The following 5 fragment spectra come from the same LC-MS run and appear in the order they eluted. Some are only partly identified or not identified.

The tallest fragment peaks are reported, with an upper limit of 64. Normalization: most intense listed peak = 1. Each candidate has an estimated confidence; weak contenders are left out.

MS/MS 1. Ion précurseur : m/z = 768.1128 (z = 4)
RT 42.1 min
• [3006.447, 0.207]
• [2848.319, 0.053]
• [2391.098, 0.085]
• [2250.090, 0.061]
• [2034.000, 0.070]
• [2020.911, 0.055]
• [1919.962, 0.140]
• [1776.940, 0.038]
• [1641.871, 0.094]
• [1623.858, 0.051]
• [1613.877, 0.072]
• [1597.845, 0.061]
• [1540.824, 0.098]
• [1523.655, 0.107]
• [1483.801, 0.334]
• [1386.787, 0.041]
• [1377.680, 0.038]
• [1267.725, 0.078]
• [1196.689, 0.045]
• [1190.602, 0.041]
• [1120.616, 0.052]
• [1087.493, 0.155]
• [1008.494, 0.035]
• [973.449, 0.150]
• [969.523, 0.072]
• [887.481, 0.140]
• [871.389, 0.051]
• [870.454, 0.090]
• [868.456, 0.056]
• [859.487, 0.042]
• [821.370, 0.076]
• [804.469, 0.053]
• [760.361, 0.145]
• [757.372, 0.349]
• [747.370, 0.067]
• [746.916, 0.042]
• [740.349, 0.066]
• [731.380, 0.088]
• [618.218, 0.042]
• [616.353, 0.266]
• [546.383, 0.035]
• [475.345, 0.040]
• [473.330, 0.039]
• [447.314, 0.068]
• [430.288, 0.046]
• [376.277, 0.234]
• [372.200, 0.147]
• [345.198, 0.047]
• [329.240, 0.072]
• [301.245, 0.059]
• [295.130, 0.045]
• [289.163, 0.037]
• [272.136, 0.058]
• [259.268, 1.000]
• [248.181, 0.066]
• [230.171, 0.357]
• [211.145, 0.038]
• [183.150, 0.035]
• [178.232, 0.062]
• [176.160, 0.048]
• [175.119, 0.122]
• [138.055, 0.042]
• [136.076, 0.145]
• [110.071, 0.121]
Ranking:
#1 (+229.16)-VTADDRVPLATDGTYNNTN(+0.98)NRN(+0.98)M(+15.99)NR: unlikely
#2 (+229.16)-VTADDRVPLATDGTYN(+0.98)NTNNRN(+0.98)M(+15.99)NR: unlikely
#3 (+229.16)-VTADDRVPLATDGTYNN(+0.98)TNNRN(+0.98)M(+15.99)NR: unlikely
#4 (+229.16)-VTADDRVPLATDGTYNNTN(+0.98)N(+0.98)RNM(+15.99)NR: unlikely
Same sequence; the site is what is uncertain.
Interpreted peaks (best match):
• [3006.447, 0.207] (unassigned)
• [2848.319, 0.053] (unassigned)
• [2391.098, 0.085] (unassigned)
• [2250.090, 0.061] (unassigned)
• [2034.000, 0.070] (unassigned)
• [2020.911, 0.055] (unassigned)
• [1919.962, 0.140] (unassigned)
• [1776.940, 0.038] (unassigned)
• [1641.871, 0.094] (b14+)
• [1623.858, 0.051] (b14-H2O+)
• [1613.877, 0.072] (a14+)
• [1597.845, 0.061] (unassigned)
• [1540.824, 0.098] (b13+)
• [1523.655, 0.107] (unassigned)
• [1483.801, 0.334] (b12+)
• [1386.787, 0.041] (unassigned)
• [1377.680, 0.038] (unassigned)
• [1267.725, 0.078] (b10+)
• [1196.689, 0.045] (b9+)
• [1190.602, 0.041] (unassigned)
• [1120.616, 0.052] (unassigned)
• [1087.493, 0.155] (y9-CH4SO+)
• [1008.494, 0.035] (b17-NH3++)
• [973.449, 0.150] (y8-CH4SO+)
• [969.523, 0.072] (b7-NH3+)
• [887.481, 0.140] (b6+)
• [871.389, 0.051] (unassigned)
• [870.454, 0.090] (b6-NH3+)
• [868.456, 0.056] (unassigned)
• [859.487, 0.042] (a6+)
• [821.370, 0.076] (y6+)
• [804.469, 0.053] (unassigned)
• [760.361, 0.145] (unassigned)
• [757.372, 0.349] (y6-CH4SO+)
• [747.370, 0.067] (unassigned)
• [746.916, 0.042] (unassigned)
• [740.349, 0.066] (unassigned)
• [731.380, 0.088] (b5+)
• [618.218, 0.042] (unassigned)
• [616.353, 0.266] (b4+)
• [546.383, 0.035] (unassigned)
• [475.345, 0.040] (unassigned)
• [473.330, 0.039] (a3+)
• [447.314, 0.068] (unassigned)
• [430.288, 0.046] (b2+)
• [376.277, 0.234] (unassigned)
• [372.200, 0.147] (y3-CH4SO+)
• [345.198, 0.047] (unassigned)
• [329.240, 0.072] (b1+)
• [301.245, 0.059] (a1+)
• [295.130, 0.045] (unassigned)
• [289.163, 0.037] (y2+)
• [272.136, 0.058] (y2-NH3+)
• [259.268, 1.000] (unassigned)
• [248.181, 0.066] (unassigned)
• [230.171, 0.357] (intact tag)
• [211.145, 0.038] (unassigned)
• [183.150, 0.035] (unassigned)
• [178.232, 0.062] (unassigned)
• [176.160, 0.048] (unassigned)
• [175.119, 0.122] (y1+)
• [138.055, 0.042] (unassigned)
• [136.076, 0.145] (immonium Y)
• [110.071, 0.121] (unassigned)

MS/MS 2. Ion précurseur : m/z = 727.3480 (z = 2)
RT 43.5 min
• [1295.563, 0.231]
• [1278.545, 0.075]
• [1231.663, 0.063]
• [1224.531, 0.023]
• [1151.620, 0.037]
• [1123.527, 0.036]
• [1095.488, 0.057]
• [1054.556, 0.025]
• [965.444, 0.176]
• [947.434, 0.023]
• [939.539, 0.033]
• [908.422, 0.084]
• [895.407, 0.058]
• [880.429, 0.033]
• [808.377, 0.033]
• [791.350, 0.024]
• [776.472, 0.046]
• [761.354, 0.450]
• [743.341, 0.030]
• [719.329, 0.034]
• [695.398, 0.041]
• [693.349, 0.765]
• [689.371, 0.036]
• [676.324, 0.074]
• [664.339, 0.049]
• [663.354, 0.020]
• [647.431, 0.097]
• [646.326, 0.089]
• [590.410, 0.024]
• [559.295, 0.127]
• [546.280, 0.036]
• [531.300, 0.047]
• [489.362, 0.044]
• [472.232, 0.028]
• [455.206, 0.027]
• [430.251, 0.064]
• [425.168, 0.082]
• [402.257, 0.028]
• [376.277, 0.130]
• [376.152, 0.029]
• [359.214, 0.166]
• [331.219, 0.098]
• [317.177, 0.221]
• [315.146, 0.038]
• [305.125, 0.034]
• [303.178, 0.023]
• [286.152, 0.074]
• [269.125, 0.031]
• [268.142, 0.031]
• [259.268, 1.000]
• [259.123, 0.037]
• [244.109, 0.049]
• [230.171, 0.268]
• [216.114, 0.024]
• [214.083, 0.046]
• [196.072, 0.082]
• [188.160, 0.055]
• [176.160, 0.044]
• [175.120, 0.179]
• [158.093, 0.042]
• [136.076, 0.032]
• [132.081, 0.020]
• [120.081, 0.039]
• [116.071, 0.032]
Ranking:
#1 (+229.16)-EAESN(+0.98)FGWQR: confident
Error: -1.5 ppm | Species: Bacillus subtilis
Interpreted peaks:
• [1295.563, 0.231] (unassigned)
• [1278.545, 0.075] (unassigned)
• [1231.663, 0.063] (unassigned)
• [1224.531, 0.023] (unassigned)
• [1151.620, 0.037] (unassigned)
• [1123.527, 0.036] (unassigned)
• [1095.488, 0.057] (y9+)
• [1054.556, 0.025] (unassigned)
• [965.444, 0.176] (b7+)
• [947.434, 0.023] (b7-H2O+)
• [939.539, 0.033] (unassigned)
• [908.422, 0.084] (b6+)
• [895.407, 0.058] (y7+)
• [880.429, 0.033] (a6+)
• [808.377, 0.033] (y6+)
• [791.350, 0.024] (y6-NH3+)
• [776.472, 0.046] (unassigned)
• [761.354, 0.450] (b5+)
• [743.341, 0.030] (b5-H2O+)
• [719.329, 0.034] (unassigned)
• [695.398, 0.041] (unassigned)
• [693.349, 0.765] (y5+)
• [689.371, 0.036] (unassigned)
• [676.324, 0.074] (y5-NH3+)
• [664.339, 0.049] (unassigned)
• [663.354, 0.020] (unassigned)
• [647.431, 0.097] (unassigned)
• [646.326, 0.089] (b4+)
• [590.410, 0.024] (unassigned)
• [559.295, 0.127] (b3+)
• [546.280, 0.036] (y4+)
• [531.300, 0.047] (a3+)
• [489.362, 0.044] (unassigned)
• [472.232, 0.028] (y3-NH3+)
• [455.206, 0.027] (unassigned)
• [430.251, 0.064] (b2+)
• [425.168, 0.082] (unassigned)
• [402.257, 0.028] (a2+)
• [376.277, 0.130] (unassigned)
• [376.152, 0.029] (unassigned)
• [359.214, 0.166] (b1+)
• [331.219, 0.098] (a1+)
• [317.177, 0.221] (unassigned)
• [315.146, 0.038] (internal WQ)
• [305.125, 0.034] (unassigned)
• [303.178, 0.023] (y2+)
• [286.152, 0.074] (y2-NH3+)
• [269.125, 0.031] (unassigned)
• [268.142, 0.031] (unassigned)
• [259.268, 1.000] (unassigned)
• [259.123, 0.037] (unassigned)
• [244.109, 0.049] (internal GW)
• [230.171, 0.268] (intact tag)
• [216.114, 0.024] (internal GW-CO)
• [214.083, 0.046] (unassigned)
• [196.072, 0.082] (unassigned)
• [188.160, 0.055] (unassigned)
• [176.160, 0.044] (unassigned)
• [175.120, 0.179] (y1+)
• [158.093, 0.042] (y1-NH3+)
• [136.076, 0.032] (unassigned)
• [132.081, 0.020] (unassigned)
• [120.081, 0.039] (immonium F)
• [116.071, 0.032] (unassigned)

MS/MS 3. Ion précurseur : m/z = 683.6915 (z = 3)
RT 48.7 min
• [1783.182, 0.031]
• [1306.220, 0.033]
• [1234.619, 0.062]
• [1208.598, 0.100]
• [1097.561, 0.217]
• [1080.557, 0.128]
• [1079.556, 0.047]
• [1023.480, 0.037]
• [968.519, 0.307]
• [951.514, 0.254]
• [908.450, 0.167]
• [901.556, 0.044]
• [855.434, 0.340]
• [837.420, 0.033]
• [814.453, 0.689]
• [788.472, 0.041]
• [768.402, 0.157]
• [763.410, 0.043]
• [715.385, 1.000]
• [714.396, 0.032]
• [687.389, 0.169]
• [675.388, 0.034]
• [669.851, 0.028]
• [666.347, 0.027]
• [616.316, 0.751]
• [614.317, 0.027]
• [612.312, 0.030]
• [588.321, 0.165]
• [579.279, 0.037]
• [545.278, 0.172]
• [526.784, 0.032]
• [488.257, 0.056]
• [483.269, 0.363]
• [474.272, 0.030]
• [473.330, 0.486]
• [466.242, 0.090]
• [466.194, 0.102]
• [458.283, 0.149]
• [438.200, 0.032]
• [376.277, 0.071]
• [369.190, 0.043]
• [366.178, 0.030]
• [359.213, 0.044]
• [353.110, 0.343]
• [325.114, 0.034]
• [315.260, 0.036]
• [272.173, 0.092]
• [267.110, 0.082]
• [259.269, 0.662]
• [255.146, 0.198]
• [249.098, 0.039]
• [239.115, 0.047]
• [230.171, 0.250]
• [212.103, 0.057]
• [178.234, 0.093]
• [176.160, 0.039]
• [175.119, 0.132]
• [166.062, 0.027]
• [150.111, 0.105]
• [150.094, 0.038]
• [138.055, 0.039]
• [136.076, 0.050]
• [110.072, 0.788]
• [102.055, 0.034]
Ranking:
#1 (+229.16)-EEGAVVHELSGVEPNPR isolated at M+1: confident
Species: Bacillus subtilis
Interpreted peaks:
• [1783.182, 0.031] (unassigned)
• [1306.220, 0.033] (unassigned)
• [1234.619, 0.062] (y11+)
• [1208.598, 0.100] (unassigned)
• [1097.561, 0.217] (y10+)
• [1080.557, 0.128] (b8+)
• [1079.556, 0.047] (y10-H2O+)
• [1023.480, 0.037] (unassigned)
• [968.519, 0.307] (y9+)
• [951.514, 0.254] (b7+)
• [908.450, 0.167] (unassigned)
• [901.556, 0.044] (unassigned)
• [855.434, 0.340] (y8+)
• [837.420, 0.033] (y8-H2O+)
• [814.453, 0.689] (b6+)
• [788.472, 0.041] (unassigned)
• [768.402, 0.157] (y7+)
• [763.410, 0.043] (unassigned)
• [715.385, 1.000] (b5+)
• [714.396, 0.032] (unassigned)
• [687.389, 0.169] (a5+)
• [675.388, 0.034] (unassigned)
• [669.851, 0.028] (unassigned)
• [666.347, 0.027] (unassigned)
• [616.316, 0.751] (b4+)
• [614.317, 0.027] (unassigned)
• [612.312, 0.030] (y5+)
• [588.321, 0.165] (b9-H2O++)
• [579.279, 0.037] (unassigned)
• [545.278, 0.172] (b3+)
• [526.784, 0.032] (unassigned)
• [488.257, 0.056] (b2+)
• [483.269, 0.363] (y4+)
• [474.272, 0.030] (unassigned)
• [473.330, 0.486] (unassigned)
• [466.242, 0.090] (y4-NH3+)
• [466.194, 0.102] (unassigned)
• [458.283, 0.149] (unassigned)
• [438.200, 0.032] (internal EPNP)
• [376.277, 0.071] (unassigned)
• [369.190, 0.043] (y3-NH3+)
• [366.178, 0.030] (internal VHE)
• [359.213, 0.044] (b1+)
• [353.110, 0.343] (unassigned)
• [325.114, 0.034] (unassigned)
• [315.260, 0.036] (unassigned)
• [272.173, 0.092] (y2+)
• [267.110, 0.082] (internal HE)
• [259.269, 0.662] (unassigned)
• [255.146, 0.198] (y2-NH3+)
• [249.098, 0.039] (internal HE-H2O)
• [239.115, 0.047] (internal HE-CO)
• [230.171, 0.250] (intact tag)
• [212.103, 0.057] (internal PN)
• [178.234, 0.093] (unassigned)
• [176.160, 0.039] (unassigned)
• [175.119, 0.132] (y1+)
• [166.062, 0.027] (unassigned)
• [150.111, 0.105] (unassigned)
• [150.094, 0.038] (unassigned)
• [138.055, 0.039] (unassigned)
• [136.076, 0.050] (unassigned)
• [110.072, 0.788] (immonium H)
• [102.055, 0.034] (immonium E)

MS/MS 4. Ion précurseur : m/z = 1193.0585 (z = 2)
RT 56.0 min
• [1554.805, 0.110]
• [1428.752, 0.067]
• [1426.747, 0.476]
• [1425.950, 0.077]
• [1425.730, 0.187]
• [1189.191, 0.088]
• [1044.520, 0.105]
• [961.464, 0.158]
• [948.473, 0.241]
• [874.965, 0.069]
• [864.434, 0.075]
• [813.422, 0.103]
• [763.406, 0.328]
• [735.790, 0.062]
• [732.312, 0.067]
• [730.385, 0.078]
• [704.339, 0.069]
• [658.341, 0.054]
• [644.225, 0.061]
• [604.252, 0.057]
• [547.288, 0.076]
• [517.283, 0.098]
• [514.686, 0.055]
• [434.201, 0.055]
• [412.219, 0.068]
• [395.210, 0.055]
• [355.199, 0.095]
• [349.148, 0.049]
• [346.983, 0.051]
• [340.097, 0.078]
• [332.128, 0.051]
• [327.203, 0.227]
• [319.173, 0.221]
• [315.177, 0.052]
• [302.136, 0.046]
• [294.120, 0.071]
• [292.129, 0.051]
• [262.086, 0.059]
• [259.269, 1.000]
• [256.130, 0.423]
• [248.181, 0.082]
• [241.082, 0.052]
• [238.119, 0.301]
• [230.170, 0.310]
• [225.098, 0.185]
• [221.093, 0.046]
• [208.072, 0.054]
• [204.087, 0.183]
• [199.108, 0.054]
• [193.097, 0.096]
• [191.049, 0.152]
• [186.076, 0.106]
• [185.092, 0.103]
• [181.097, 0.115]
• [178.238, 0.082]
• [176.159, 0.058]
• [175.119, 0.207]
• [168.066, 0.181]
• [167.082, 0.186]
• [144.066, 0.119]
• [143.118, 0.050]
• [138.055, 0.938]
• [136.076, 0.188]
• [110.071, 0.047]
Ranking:
#1 (+229.16)-GTEFAEGVSNSN(+0.98)GIEIDDGSR isolated at M+1: likely
Interpreted peaks:
• [1554.805, 0.110] (unassigned)
• [1428.752, 0.067] (unassigned)
• [1426.747, 0.476] (unassigned)
• [1425.950, 0.077] (unassigned)
• [1425.730, 0.187] (unassigned)
• [1189.191, 0.088] (unassigned)
• [1044.520, 0.105] (unassigned)
• [961.464, 0.158] (y9+)
• [948.473, 0.241] (unassigned)
• [874.965, 0.069] (unassigned)
• [864.434, 0.075] (b6+)
• [813.422, 0.103] (unassigned)
• [763.406, 0.328] (unassigned)
• [735.790, 0.062] (unassigned)
• [732.312, 0.067] (unassigned)
• [730.385, 0.078] (unassigned)
• [704.339, 0.069] (unassigned)
• [658.341, 0.054] (unassigned)
• [644.225, 0.061] (unassigned)
• [604.252, 0.057] (unassigned)
• [547.288, 0.076] (unassigned)
• [517.283, 0.098] (b3+)
• [514.686, 0.055] (unassigned)
• [434.201, 0.055] (y4+)
• [412.219, 0.068] (unassigned)
• [395.210, 0.055] (unassigned)
• [355.199, 0.095] (unassigned)
• [349.148, 0.049] (unassigned)
• [346.983, 0.051] (unassigned)
• [340.097, 0.078] (unassigned)
• [332.128, 0.051] (unassigned)
• [327.203, 0.227] (unassigned)
• [319.173, 0.221] (y3+)
• [315.177, 0.052] (unassigned)
• [302.136, 0.046] (unassigned)
• [294.120, 0.071] (unassigned)
• [292.129, 0.051] (unassigned)
• [262.086, 0.059] (unassigned)
• [259.269, 1.000] (unassigned)
• [256.130, 0.423] (unassigned)
• [248.181, 0.082] (unassigned)
• [241.082, 0.052] (unassigned)
• [238.119, 0.301] (unassigned)
• [230.170, 0.310] (intact tag)
• [225.098, 0.185] (unassigned)
• [221.093, 0.046] (unassigned)
• [208.072, 0.054] (unassigned)
• [204.087, 0.183] (unassigned)
• [199.108, 0.054] (unassigned)
• [193.097, 0.096] (unassigned)
• [191.049, 0.152] (unassigned)
• [186.076, 0.106] (unassigned)
• [185.092, 0.103] (unassigned)
• [181.097, 0.115] (unassigned)
• [178.238, 0.082] (unassigned)
• [176.159, 0.058] (unassigned)
• [175.119, 0.207] (y1+)
• [168.066, 0.181] (unassigned)
• [167.082, 0.186] (unassigned)
• [144.066, 0.119] (unassigned)
• [143.118, 0.050] (unassigned)
• [138.055, 0.938] (unassigned)
• [136.076, 0.188] (unassigned)
• [110.071, 0.047] (unassigned)

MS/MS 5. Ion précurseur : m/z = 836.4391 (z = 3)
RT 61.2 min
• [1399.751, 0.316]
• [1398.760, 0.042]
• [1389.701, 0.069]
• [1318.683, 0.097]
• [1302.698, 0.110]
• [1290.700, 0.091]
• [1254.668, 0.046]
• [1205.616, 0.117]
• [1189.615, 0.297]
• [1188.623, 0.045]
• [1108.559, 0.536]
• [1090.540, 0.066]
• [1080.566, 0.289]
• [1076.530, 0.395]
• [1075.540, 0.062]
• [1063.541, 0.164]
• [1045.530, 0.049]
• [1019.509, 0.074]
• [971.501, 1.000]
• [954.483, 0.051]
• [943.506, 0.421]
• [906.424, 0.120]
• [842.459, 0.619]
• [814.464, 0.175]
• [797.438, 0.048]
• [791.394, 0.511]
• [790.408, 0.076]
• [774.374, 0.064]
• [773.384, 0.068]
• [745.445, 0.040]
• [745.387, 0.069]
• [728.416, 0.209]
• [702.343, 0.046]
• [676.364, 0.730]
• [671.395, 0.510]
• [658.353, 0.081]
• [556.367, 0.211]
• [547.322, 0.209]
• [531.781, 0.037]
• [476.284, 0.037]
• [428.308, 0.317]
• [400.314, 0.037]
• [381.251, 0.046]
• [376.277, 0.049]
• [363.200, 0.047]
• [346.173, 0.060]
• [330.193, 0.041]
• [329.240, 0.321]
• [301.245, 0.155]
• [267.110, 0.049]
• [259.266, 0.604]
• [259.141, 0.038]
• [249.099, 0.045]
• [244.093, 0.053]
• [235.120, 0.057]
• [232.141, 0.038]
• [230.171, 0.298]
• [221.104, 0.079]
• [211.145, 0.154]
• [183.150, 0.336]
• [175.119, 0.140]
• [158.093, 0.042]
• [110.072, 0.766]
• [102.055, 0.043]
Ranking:
#1 (+229.16)-VVQDGNEHPIIGLDN(+0.98)EALSTR: confident
Error: +3.5 ppm | Species: Bacillus subtilis
Interpreted peaks:
• [1399.751, 0.316] (y13+)
• [1398.760, 0.042] (unassigned)
• [1389.701, 0.069] (unassigned)
• [1318.683, 0.097] (unassigned)
• [1302.698, 0.110] (y12+)
• [1290.700, 0.091] (unassigned)
• [1254.668, 0.046] (unassigned)
• [1205.616, 0.117] (b9+)
• [1189.615, 0.297] (y11+)
• [1188.623, 0.045] (unassigned)
• [1108.559, 0.536] (b8+)
• [1090.540, 0.066] (unassigned)
• [1080.566, 0.289] (a8+)
• [1076.530, 0.395] (y10+)
• [1075.540, 0.062] (unassigned)
• [1063.541, 0.164] (unassigned)
• [1045.530, 0.049] (unassigned)
• [1019.509, 0.074] (y9+)
• [971.501, 1.000] (b7+)
• [954.483, 0.051] (b7-NH3+)
• [943.506, 0.421] (a7+)
• [906.424, 0.120] (y8+)
• [842.459, 0.619] (b6+)
• [814.464, 0.175] (a6+)
• [797.438, 0.048] (unassigned)
• [791.394, 0.511] (y7+)
• [790.408, 0.076] (unassigned)
• [774.374, 0.064] (unassigned)
• [773.384, 0.068] (y7-H2O+)
• [745.445, 0.040] (unassigned)
• [745.387, 0.069] (unassigned)
• [728.416, 0.209] (b5+)
• [702.343, 0.046] (unassigned)
• [676.364, 0.730] (y6+)
• [671.395, 0.510] (b4+)
• [658.353, 0.081] (y6-H2O+)
• [556.367, 0.211] (b3+)
• [547.322, 0.209] (y5+)
• [531.781, 0.037] (unassigned)
• [476.284, 0.037] (y4+)
• [428.308, 0.317] (b2+)
• [400.314, 0.037] (a2+)
• [381.251, 0.046] (internal PIIG)
• [376.277, 0.049] (unassigned)
• [363.200, 0.047] (y3+)
• [346.173, 0.060] (y3-NH3+)
• [330.193, 0.041] (unassigned)
• [329.240, 0.321] (b1+)
• [301.245, 0.155] (a1+)
• [267.110, 0.049] (internal EH)
• [259.266, 0.604] (unassigned)
• [259.141, 0.038] (y2-NH3+)
• [249.099, 0.045] (internal EH-H2O)
• [244.093, 0.053] (internal QD)
• [235.120, 0.057] (internal HP)
• [232.141, 0.038] (unassigned)
• [230.171, 0.298] (intact tag)
• [221.104, 0.079] (unassigned)
• [211.145, 0.154] (internal PI)
• [183.150, 0.336] (internal PI-CO)
• [175.119, 0.140] (y1+)
• [158.093, 0.042] (y1-NH3+)
• [110.072, 0.766] (immonium H)
• [102.055, 0.043] (immonium E)

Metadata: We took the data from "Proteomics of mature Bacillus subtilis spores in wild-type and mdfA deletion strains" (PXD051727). This one is from Bacillus subtilis PY79. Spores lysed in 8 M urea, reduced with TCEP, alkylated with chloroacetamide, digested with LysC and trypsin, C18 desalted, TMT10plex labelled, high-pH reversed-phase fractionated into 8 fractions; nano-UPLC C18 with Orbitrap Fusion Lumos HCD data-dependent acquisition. Sample details: strain: PY79; material: mature spores; extract: high pH reversed-phase peptide fraction; fraction: 1. Proteolysis: trypsin.